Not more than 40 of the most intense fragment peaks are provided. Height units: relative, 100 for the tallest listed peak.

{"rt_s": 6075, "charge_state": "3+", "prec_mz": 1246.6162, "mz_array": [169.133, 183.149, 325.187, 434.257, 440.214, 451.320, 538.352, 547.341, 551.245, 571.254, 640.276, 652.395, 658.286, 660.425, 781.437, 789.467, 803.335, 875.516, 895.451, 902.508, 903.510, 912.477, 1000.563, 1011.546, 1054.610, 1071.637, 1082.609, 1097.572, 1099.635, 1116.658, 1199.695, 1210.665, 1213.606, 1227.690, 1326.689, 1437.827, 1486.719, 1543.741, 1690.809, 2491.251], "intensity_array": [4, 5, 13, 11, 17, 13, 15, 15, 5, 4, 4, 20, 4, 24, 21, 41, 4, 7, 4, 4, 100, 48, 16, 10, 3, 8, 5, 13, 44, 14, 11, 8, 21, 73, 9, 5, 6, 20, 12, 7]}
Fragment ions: 325.187 [int. PVQ], 434.257 [b1], 440.214 [int. ENPV], 451.320 [y1], 538.352 [y2], 547.341 [b2], 571.254 [int. PINDM], 652.395 [y3], 658.286 [int. PINDMS], 660.425 [b3], 781.437 [y4], 789.467 [b4], 875.516 [a5], 895.451 [y5-17], 903.510 [b5], 912.477 [y5], 1000.563 [b6], 1011.546 [y6], 1071.637 [a7], 1082.609 [b7-17], 1099.635 [b7], 1199.695 [a8], 1210.665 [b8-17], 1213.606 [y8], 1227.690 [b8], 1326.689 [y9], 1437.827 [b10], 1486.719 [y10], 1543.741 [y11], 1690.809 [y12]
Peptide matches:
1. (+304.21)-ELLENPVQPINDMSYFGC(+57.02)LDSVMENSK(+304.21), very high, 99%
Mods: a TMTpro tag on the N-terminus, carbamidomethylation on C18 and a TMTpro tag on K27
Mass error: -0.4 ppm
Order taken from the database: P9-I10, N11-Y15, D20-S21

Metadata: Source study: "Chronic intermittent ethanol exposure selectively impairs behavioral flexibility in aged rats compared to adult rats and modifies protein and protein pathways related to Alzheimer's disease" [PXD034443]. Organism of origin: Rattus norvegicus. Recorded for this sample: material: hippocampus; time: aged (70 weeks old at start); tmt mix: ethanol gavage and water gavage rats; fraction: 24. Cleaved with trypsin. Instrument: Q Exactive HF.